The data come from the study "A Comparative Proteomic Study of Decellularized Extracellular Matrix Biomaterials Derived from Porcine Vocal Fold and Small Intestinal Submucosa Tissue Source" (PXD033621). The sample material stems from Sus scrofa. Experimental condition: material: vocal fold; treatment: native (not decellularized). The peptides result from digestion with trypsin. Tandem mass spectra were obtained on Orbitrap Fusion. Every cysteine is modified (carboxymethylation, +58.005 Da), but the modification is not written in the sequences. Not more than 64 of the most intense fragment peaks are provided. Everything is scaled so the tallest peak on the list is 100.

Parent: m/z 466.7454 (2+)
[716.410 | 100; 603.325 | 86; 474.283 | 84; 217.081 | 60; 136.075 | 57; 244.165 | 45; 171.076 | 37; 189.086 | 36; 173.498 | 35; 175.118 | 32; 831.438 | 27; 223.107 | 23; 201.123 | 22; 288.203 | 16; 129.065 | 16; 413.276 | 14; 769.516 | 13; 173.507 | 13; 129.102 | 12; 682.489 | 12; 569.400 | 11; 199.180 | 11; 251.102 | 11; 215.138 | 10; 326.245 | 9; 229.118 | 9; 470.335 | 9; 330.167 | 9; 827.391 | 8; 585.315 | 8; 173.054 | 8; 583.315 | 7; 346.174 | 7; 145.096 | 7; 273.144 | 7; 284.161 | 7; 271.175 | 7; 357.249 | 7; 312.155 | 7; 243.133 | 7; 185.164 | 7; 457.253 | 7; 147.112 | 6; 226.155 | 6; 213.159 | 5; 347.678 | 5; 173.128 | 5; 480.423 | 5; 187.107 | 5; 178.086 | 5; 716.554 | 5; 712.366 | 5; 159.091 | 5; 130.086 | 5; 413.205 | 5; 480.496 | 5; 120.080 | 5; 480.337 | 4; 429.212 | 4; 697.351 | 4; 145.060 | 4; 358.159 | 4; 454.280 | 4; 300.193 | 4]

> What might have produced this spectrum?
{"TDLEWLR": 0.99}

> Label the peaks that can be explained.
| m/z | ion |
|---|---|
| 159.091 | immonium W |
| 175.118 | y1 |
| 189.086 | a2 |
| 201.123 | int. DL-CO |
| 215.138 | int. LE-CO |
| 217.081 | b2 |
| 229.118 | int. DL |
| 243.133 | int. LE |
| 271.175 | y2-NH3 |
| 288.203 | y2 |
| 312.155 | b3-H2O |
| 330.167 | b3 |
| 358.159 | int. DLE |
| 429.212 | int. LEW |
| 457.253 | y3-NH3 |
| 474.283 | y3 |
| 585.315 | y4-H2O |
| 603.325 | y4 |
| 716.410 | y5 |
| 831.438 | y6 |

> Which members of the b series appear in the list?
b2 and b3.

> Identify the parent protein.
Nebulin isoform 3 (A0A481BBQ7), residues 3357 to 3363 (other genes whose proteins hold it: 24).

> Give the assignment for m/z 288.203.
Peak m/z 288.203 -> y2: the last 2 residues (LR), charge 1+.

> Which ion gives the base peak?
The peak at m/z 716.410 is y5: the last 5 residues (LEWLR), charge 1+.